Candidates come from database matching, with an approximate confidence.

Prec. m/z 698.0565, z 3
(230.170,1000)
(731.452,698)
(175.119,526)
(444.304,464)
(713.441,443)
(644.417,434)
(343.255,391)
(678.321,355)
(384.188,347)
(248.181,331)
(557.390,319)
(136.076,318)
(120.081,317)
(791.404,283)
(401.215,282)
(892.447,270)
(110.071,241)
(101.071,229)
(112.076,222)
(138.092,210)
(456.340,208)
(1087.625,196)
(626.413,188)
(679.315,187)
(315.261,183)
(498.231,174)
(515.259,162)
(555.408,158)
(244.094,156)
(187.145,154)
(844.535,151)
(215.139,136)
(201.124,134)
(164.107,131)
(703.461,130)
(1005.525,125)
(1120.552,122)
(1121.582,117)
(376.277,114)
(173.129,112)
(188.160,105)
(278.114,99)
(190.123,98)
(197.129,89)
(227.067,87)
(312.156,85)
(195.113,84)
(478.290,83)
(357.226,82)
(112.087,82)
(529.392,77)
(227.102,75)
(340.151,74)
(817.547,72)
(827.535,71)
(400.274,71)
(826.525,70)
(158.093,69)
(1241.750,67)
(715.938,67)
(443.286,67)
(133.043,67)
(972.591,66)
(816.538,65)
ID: (+229.16)-ITISSLQDLTLYNPER
Match confidence: 99%
Could also be: -
PTMs: a TMT 6/10/11-plex tag on the N-terminus; Calculated monoisotopic mass: 2091.1415 Da; Error: +3.0 ppm; Backbone bonds with an ion: 14 of 15; Protein match: Insulin-like growth factor 2 mRNA-binding protein 1 (Igf2bp1, O88477); Location: 310-325; Organism: Mus musculus; Measured neutral mass: 2091.148 Da
Annotation: 101.071 imm. Q, 112.087 imm. R-NH3, 136.076 imm. Y, 158.093 y1-NH3, 173.129 IS-CO internal, 175.119 y1, 187.145 TI-CO internal, 197.129 TI-H2O internal, 201.124 IS internal, 215.139 TI internal, 227.102 PE internal, 230.170 tag ion, 244.094 QD internal, 278.114 YN internal, 315.261 a1, 343.255 b1, 384.188 y3-NH3, 401.215 y3, 444.304 b2, 498.231 y4-NH3, 515.259 y4, 529.392 a3, 557.390 b3, 626.413 b4-H2O, 644.417 b4, 678.321 y5, 703.461 a5, 713.441 b5-H2O, 731.452 b5, 791.404 y6, 816.538 a6, 826.525 b6-H2O, 827.535 b6-H2O iso1, 844.535 b6, 892.447 y7, 972.591 b7, 1005.525 y8, 1087.625 b8, 1120.552 y9

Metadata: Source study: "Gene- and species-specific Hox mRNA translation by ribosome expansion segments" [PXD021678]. The sample is from Mus musculus. The sample: strain: C3H/10T1/2; material: cell lysate; extract: 4xS1m aptamer RNA pulldown, RNase A eluate. The digesting enzyme was trypsin. Fragmentation by HCD; spectra measured on LTQ Orbitrap Elite.